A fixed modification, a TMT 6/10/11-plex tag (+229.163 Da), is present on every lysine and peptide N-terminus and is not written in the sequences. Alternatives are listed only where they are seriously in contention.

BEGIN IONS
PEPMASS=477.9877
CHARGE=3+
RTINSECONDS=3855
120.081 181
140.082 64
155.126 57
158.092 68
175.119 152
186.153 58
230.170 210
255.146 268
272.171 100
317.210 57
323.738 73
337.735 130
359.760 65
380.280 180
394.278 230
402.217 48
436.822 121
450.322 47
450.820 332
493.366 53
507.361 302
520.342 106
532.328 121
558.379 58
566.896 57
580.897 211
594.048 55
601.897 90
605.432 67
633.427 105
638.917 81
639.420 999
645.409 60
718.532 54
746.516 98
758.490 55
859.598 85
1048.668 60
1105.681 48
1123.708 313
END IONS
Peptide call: SKLILFPR (almost certain)
PTMs: only the fixed ones
Chemical formula: C63[13C]8H120N14[15N]2O14
Theoretical neutral mass: 1430.9379 Da
Precursor error: +2.3 ppm
Cleavages seen: 7 of 7
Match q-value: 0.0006
Measured neutral mass: 1430.941 Da
Order taken from the database: none
Fragment ions: 120.081 (imm F), 158.092 (y1-NH3), 175.119 (y1), 230.170 (cleaved tag), 255.146 (y2-NH3), 272.171 (y2), 337.735 (b2++), 394.278 (b3++), 402.217 (y3-NH3), 450.820 (b4++), 507.361 (b5++), 532.328 (y4), 558.379 (y7++), 580.897 (b6++), 645.409 (y5), 758.490 (y6)

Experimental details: The study's record names Homo sapiens and Rattus norvegicus. The peptides result from digestion with Arg-C. How were the spectra acquired? On Orbitrap Fusion Lumos, using HCD.